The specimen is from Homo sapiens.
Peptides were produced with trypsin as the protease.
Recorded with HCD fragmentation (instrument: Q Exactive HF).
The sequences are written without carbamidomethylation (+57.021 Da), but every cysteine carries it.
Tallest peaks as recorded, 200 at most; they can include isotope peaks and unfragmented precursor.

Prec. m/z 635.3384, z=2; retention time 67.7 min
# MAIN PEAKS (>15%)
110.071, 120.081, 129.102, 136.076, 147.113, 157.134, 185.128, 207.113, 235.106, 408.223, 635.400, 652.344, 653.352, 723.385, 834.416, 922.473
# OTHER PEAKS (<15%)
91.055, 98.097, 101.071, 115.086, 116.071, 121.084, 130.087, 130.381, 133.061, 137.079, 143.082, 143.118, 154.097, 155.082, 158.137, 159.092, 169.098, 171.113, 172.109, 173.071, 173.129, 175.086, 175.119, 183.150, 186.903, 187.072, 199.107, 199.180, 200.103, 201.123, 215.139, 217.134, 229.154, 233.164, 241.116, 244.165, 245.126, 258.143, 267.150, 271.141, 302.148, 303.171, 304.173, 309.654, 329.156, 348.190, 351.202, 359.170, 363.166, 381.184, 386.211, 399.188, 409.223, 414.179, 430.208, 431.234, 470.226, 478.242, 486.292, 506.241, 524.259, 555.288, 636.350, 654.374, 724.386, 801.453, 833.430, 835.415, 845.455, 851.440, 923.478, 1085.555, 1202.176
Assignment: ALYAQAPFGGFK
Confidence: almost certain
Modifications: none; Elemental formula: C62H88N14O15; Precursor error: +5.4 ppm; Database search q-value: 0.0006; From protein: Retinaldehyde dehydrogenase 3 (ALDH1A3, P47895); Location: 470-481; Taxon: Homo sapiens; Measured neutral mass: 1268.662 Da; Cleavage: one end was not made by the enzyme; Order not shown by the fragments: A1-L2, G10-F11
Matched peaks:
101.071  immonium Q
120.081  immonium F
121.084  immonium F isotope
129.102  y(1)-H2O
130.087  y(1)-NH3
136.076  immonium Y
137.079  immonium Y isotope
147.113  y(1)
157.134  a(2)
158.137  a(2) isotope
169.098  AP internal
172.109  AQ-CO internal
185.128  b(2)
200.103  AQ internal
207.113  YA-CO internal
217.134  PF-CO internal
235.106  YA internal
245.126  PF internal
271.141  AQA internal
302.148  PFG internal
348.190  b(3)
351.202  y(3)
359.170  PFGG internal
363.166  YAQ internal
408.223  y(4)
506.241  PFGGF internal
555.288  y(5)
652.344  y(6)
653.352  y(6) isotope
723.385  y(7)
724.386  y(7) isotope
834.416  y(8)-NH3
835.415  y(8)-NH3 isotope
851.440  y(8)
922.473  y(9)
923.478  y(9) isotope